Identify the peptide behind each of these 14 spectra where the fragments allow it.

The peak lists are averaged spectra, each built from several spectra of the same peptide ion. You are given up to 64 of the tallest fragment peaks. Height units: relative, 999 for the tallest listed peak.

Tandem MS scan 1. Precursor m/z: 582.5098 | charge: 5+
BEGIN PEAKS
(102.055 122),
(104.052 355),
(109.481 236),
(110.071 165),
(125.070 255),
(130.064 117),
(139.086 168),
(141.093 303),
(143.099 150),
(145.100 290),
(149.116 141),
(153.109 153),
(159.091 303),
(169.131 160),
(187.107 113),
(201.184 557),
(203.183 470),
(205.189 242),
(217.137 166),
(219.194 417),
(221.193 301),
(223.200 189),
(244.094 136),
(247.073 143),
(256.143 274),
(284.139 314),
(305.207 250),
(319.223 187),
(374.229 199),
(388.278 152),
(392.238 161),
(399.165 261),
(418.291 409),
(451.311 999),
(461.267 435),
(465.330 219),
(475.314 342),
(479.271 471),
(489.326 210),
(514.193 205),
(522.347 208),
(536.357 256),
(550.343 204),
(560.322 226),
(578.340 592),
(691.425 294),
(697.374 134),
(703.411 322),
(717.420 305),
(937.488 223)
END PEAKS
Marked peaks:
imm E	102.055
imm M	104.052
imm W	159.091
intact tag	305.207
b1+	392.238
int. PWD	399.165
y1+	451.311
b2-H2O+	461.267
b2+	479.271
int. PWDD	514.193
a3+	550.343
b3-H2O+	560.322
b3+	578.340
b4+	691.425
y3+	697.374
b6+	937.488
Best hit: [+304.2054]-SSVLMDVK[+304.2054]PWDDETDMK[+304.2054] (probable, 90%)
Cleavages seen: 7 of 16
Protein's organism: Arabidopsis thaliana
Residues the ladder does not order: M5-D6, V7-T14, D15-M16

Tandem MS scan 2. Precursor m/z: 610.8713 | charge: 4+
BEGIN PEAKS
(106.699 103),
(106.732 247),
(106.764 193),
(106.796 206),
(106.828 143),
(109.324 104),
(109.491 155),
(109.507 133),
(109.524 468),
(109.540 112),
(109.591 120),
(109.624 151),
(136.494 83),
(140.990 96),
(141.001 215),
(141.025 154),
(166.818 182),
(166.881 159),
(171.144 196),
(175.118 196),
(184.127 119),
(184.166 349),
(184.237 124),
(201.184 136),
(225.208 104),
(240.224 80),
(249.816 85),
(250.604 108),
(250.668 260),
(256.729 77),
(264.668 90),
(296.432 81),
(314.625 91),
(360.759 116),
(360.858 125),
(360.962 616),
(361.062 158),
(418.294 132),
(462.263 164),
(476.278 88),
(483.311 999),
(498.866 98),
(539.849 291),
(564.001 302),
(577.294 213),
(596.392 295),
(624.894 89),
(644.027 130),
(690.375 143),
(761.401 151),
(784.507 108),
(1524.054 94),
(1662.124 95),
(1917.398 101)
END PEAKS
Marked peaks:
y1+	175.118
b1+	418.294
y4+	462.263
b3++	483.311
b4++	539.849
y5+	577.294
b5++	596.392
y6+	690.375
y7+	761.401
Best hit: [+304.2054]-LK[+304.2054]DLLFLDLALDSTVR (confident, 99%)
Cleavages seen: 9 of 15
Protein's organism: Arabidopsis thaliana
Residues the ladder does not order: K2-D3, F6-L9, S13-V15

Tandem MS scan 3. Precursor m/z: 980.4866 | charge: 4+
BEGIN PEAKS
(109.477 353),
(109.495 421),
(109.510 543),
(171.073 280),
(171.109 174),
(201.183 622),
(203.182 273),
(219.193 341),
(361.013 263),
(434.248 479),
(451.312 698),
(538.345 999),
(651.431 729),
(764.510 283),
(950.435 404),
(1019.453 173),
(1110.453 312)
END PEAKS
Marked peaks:
int. LG	171.109
b1+	434.248
y1+	451.312
y2+	538.345
y3+	651.431
y4+	764.510
b6+	950.435
b7+	1110.453
Best hit: [+304.2054]-EAENSDC[+57.0215]LQGFQVC[+57.0215]HSLGGGTGSGMGTLLISK[+304.2054] (possible, 60%) / other (possible, 40%)

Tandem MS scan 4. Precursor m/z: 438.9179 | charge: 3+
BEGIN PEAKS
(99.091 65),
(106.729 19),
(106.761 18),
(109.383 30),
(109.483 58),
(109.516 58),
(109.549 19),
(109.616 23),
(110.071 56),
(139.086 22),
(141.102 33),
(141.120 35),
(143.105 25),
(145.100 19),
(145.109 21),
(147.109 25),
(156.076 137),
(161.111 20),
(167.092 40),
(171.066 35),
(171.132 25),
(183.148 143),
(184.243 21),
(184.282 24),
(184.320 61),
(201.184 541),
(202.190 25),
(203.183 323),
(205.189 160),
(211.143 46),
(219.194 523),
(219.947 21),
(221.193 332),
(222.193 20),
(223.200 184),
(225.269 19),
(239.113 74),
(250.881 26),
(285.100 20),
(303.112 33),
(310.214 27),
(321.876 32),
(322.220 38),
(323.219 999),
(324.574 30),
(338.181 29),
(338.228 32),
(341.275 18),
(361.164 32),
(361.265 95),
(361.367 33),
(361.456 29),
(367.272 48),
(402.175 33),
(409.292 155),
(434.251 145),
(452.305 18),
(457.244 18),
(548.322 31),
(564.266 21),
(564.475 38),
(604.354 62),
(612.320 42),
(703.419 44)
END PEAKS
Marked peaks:
imm H	110.071
y1+	156.076
y2-CH4SO+	239.113
y2-H2O+	285.100
y2+	303.112
y3-CH4SO+	338.181
y3+	402.175
b1+	434.251
y5-CH4SO+	548.322
b3+	604.354
y5+	612.320
b4+	703.419
Best hit: [+304.2054]-ELGVPIVM[+15.9949]H (probable, 90%)
Cleavages seen: 6 of 8
Residues the ladder does not order: L2-G3, P5-I6

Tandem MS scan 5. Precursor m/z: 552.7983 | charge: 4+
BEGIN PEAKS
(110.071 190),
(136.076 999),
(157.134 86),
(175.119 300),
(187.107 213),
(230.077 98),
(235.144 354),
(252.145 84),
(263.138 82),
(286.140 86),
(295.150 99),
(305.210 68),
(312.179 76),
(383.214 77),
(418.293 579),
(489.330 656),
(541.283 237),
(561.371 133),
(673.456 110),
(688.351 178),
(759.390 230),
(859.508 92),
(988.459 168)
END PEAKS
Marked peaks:
imm H	110.071
imm Y	136.076
y1+	175.119
int. ND	230.077
int. VY-CO	235.144
int. VY	263.138
int. ADV	286.140
y2-NH3+	295.150
intact tag	305.210
y2+	312.179
y3+	383.214
b1+	418.293
b2+	489.330
y5+	541.283
b4+	673.456
y6+	688.351
y7+	759.390
b6+	859.508
y9+	988.459
Best hit: [+304.2054]-LAALADVYVNDAFGTAHR (confident, 99%)
Cleavages seen: 11 of 17
Protein's organism: Arabidopsis thaliana
Residues the ladder does not order: A3-L4, A5-D6, V7-V9, N10-D11, G14-T15

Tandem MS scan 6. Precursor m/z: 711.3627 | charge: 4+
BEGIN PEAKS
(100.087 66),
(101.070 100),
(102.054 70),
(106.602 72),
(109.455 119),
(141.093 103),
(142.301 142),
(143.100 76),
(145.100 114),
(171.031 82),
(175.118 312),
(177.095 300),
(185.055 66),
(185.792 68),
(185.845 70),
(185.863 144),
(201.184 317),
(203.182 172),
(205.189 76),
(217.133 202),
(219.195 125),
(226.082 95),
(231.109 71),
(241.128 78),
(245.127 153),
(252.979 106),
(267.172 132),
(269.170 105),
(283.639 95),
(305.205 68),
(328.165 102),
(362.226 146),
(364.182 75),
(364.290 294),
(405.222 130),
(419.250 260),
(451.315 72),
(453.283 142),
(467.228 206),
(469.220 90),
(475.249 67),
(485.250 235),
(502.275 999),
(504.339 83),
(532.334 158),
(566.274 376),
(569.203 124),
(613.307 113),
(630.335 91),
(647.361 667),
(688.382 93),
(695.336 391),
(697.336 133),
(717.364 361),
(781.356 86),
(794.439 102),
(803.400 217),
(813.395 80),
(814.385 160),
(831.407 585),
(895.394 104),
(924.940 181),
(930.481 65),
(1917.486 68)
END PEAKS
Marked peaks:
imm Q	101.070
imm E	102.054
y1+	175.118
y4++	283.639
intact tag	305.205
b1+	362.226
y3-CH4SO+	405.222
b2+	419.250
y3+	469.220
y4-CH4SO+	502.275
a3+	504.339
b3+	532.334
y4+	566.274
y5-CH4SO+	630.335
y6-CH4SO+	717.364
y6+	781.356
b9-H2O++	794.439
y7-CH4SO+	831.407
y7+	895.394
y8-CH4SO+	930.481
Best hit: [+304.2054]-GGLYFTK[+304.2054]DDENVNSQPFM[+15.9949]R (probable, 90%)
Cleavages seen: 8 of 18
Protein's organism: Arabidopsis thaliana
Residues the ladder does not order: Y4-V12, S14-Q15, F17-M18

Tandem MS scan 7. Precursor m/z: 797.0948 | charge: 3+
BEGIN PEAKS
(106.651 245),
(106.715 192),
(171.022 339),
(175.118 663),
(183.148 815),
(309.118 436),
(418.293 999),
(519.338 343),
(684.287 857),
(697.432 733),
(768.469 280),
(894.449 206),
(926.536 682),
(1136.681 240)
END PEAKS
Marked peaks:
y1+	175.118
b1+	418.293
b2+	519.338
y7+	697.432
y8+	768.469
b5+	894.449
y10+	926.536
y12+	1136.681
Best hit: [+304.2054]-ITC[+57.0215]SQETEPLGTAGPLALAR (probable, 90%)
Cleavages seen: 8 of 19
Residues the ladder does not order: C3-Q5, E6-E8, P9-L10, G11-T12, G14-A19

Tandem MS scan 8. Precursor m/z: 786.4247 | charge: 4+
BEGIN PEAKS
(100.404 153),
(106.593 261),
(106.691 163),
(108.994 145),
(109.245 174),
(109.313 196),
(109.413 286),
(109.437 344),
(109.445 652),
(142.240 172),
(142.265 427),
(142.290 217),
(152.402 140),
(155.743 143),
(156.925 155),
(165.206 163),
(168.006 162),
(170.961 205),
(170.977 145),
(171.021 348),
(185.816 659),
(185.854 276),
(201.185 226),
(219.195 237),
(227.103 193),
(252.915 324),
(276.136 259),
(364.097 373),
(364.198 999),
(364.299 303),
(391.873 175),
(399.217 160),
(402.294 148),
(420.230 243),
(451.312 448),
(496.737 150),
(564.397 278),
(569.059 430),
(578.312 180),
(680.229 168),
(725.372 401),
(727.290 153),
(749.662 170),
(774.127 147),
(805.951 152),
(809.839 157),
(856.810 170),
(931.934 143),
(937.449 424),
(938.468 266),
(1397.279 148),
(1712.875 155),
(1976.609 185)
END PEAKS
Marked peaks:
b1+	420.230
y1+	451.312
y2+	564.397
b3+	578.312
b4+	725.372
b6+	937.449
b6+ M+1	938.468
Best hit: [+304.2054]-N[+0.9840]GTFPDPTSTDNPEFQIVLSIIK[+304.2054] (probable, 90%)
Cleavages seen: 6 of 22
Protein's organism: Arabidopsis thaliana
Residues the ladder does not order: G2-T3, P5-D6, P7-I21

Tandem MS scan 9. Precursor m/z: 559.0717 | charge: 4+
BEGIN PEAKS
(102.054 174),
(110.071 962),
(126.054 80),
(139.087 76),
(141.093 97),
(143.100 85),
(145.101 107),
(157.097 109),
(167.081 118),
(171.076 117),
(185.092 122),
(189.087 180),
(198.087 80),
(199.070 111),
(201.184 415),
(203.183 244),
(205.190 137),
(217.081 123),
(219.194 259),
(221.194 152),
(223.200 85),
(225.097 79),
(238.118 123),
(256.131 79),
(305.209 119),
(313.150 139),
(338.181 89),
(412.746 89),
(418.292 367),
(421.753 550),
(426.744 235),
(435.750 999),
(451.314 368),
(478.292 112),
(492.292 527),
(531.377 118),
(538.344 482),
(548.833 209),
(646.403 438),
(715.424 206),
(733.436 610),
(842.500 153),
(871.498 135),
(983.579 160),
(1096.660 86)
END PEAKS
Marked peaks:
imm E	102.054
imm H	110.071
int. PS-CO	157.097
int. PS-H2O	167.081
int. PS	185.092
int. SE-CO	189.087
int. SE-H2O	199.070
int. SE	217.081
int. SH	225.097
int. PSA-H2O	238.118
int. PSA	256.131
intact tag	305.209
int. PSAG	313.150
int. SHL	338.181
b1+	418.292
b5-H2O++	426.744
b5++	435.750
y1+	451.314
b6++	492.292
b2+	531.377
y2+	538.344
b7++	548.833
b3+	646.403
b4-H2O+	715.424
b4+	733.436
b6+	983.579
b7+	1096.660
Best hit: [+304.2054]-LLDSHLIPSAGASESK[+304.2054] (confident, 99%)
Cleavages seen: 9 of 15
Protein's organism: Arabidopsis thaliana
Residues the ladder does not order: P8-E14

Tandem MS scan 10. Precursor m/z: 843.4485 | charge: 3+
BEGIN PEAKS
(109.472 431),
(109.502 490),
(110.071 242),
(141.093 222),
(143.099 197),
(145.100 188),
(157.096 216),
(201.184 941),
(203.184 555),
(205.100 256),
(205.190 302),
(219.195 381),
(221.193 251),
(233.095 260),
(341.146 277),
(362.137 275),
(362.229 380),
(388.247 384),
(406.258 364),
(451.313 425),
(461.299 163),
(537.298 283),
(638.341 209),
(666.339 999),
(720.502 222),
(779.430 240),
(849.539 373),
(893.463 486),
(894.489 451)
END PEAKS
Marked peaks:
int. NPE	341.146
b1+	406.258
y1+	451.313
b2+	537.298
a3+	638.341
b3+	666.339
y3+	720.502
b4+	779.430
y4+	849.539
b5+	893.463
Best hit: [+304.2054]-TMEINPENSIMDELRK[+304.2054] (confident, 99%)
Cleavages seen: 8 of 15
Residues the ladder does not order: P6-D12, L14-R15

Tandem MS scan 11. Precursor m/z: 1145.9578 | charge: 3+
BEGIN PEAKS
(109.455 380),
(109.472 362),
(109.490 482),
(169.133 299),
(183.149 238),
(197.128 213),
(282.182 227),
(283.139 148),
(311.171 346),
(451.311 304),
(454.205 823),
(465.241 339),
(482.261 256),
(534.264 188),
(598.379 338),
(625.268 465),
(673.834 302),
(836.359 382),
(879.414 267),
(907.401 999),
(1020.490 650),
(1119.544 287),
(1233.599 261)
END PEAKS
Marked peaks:
int. PV-CO	169.133
int. PV	197.128
int. PIA	282.182
int. PNA	283.139
int. NPV	311.171
y1+	451.311
b1+	465.241
int. PIAAE	482.261
y2+	598.379
b2+	625.268
b4+	836.359
a5+	879.414
b5+	907.401
b6+	1020.490
b7+	1119.544
b8+	1233.599
Best hit: [+304.2054]-C[+57.0215]C[+57.0215]PNAIVNLISNPVNSTVPIAAEVFK[+304.2054] (probable, 90%)
Cleavages seen: 9 of 25
Protein's organism: Arabidopsis thaliana
Residues the ladder does not order: P3-N4, L9-V24

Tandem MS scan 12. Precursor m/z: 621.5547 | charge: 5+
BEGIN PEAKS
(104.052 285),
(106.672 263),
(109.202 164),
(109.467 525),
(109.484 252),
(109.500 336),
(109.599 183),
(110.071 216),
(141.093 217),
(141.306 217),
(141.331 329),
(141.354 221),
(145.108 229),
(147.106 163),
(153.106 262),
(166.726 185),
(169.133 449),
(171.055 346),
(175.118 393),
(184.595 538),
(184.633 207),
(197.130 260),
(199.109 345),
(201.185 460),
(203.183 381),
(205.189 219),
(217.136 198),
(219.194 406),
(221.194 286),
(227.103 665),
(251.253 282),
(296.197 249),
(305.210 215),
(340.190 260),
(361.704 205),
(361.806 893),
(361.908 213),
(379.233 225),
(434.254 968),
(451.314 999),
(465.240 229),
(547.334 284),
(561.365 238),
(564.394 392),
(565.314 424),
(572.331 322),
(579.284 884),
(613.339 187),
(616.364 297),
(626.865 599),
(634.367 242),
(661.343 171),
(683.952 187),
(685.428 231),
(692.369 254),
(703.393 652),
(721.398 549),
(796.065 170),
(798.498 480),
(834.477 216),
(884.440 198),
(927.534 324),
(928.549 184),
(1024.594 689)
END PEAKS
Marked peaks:
imm M	104.052
intact tag	305.210
y1+	451.314
b1+	465.240
y2+	564.394
b2+	579.284
b6++	626.865
b3+	692.369
y6+	1024.594
Best hit: [+304.2054]-C[+57.0215]NLAGK[+304.2054]PVVTATQMLESMIK[+304.2054] (probable, 90%)
Cleavages seen: 7 of 19
Residues the ladder does not order: A4-K6, P7-M14, L15-M18

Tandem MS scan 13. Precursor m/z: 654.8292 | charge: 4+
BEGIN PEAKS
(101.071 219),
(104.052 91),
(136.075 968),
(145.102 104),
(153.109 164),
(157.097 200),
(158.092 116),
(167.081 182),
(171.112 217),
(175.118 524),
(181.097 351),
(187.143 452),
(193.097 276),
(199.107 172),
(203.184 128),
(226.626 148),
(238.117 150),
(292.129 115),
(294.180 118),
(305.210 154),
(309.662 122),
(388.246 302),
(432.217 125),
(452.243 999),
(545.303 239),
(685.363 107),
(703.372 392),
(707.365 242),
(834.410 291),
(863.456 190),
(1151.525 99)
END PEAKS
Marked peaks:
imm Q	101.071
imm M	104.052
imm Y	136.075
int. VG	157.097
y1-NH3+	158.092
int. AV	171.112
y1+	175.118
int. PT-H2O	181.097
int. PT	199.107
int. YQ	292.129
intact tag	305.210
y3+	432.217
b1+	452.243
y4+	545.303
y6-H2O+	685.363
y6+	703.372
b4+	707.365
y7+	834.410
b6+	863.456
y10+	1151.525
Best hit: [+304.2054]-M[+15.9949]PSAVGYQPTLSTEMGTLQER (probable, 90%)
Cleavages seen: 9 of 20
Protein's organism: Arabidopsis thaliana
Residues the ladder does not order: P2-A4, V5-G6, Y7-L11, S12-E14, G16-T17, Q19-E20

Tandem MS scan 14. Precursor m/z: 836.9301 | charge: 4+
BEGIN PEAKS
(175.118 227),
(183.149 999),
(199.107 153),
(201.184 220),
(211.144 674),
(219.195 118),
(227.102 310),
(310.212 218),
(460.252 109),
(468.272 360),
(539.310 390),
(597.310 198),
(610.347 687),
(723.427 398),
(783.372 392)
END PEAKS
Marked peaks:
y1+	175.118
int. PI-CO	183.149
int. EP-CO	199.107
int. PI	211.144
int. EP	227.102
int. LVP	310.212
y4+	460.252
b1+	468.272
b2+	539.310
y5+	597.310
b3+	610.347
b4+	723.427
y7+	783.372
Best hit: [+304.2054]-YAAISQDSGLVPIVEPEIM[+15.9949]LDGEHGIDR (probable, 90%)
Cleavages seen: 8 of 27
Protein's organism: Arabidopsis thaliana
Residues the ladder does not order: S5-D21, G22-E23, G25-D27

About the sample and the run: The biological source of the sample is Arabidopsis thaliana. Fragmentation: HCD.